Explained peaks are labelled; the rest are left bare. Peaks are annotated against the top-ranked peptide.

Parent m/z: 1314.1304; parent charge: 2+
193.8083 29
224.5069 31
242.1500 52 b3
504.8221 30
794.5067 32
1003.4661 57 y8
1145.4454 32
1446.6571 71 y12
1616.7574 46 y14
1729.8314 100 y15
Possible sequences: {"AGLQEGDQVLAVNDVDFQDIEHSK": "60%"}

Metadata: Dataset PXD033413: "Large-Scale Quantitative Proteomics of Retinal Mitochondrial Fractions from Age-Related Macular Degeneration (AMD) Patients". This one is from Homo sapiens. Experimental condition: material: retinal pigment epithelium, organelle-enriched fraction; clinical group: early AMD (Minnesota Grading System stage 2). The proteins underwent trypsin digestion. The measurements were made on Orbitrap Fusion Lumos.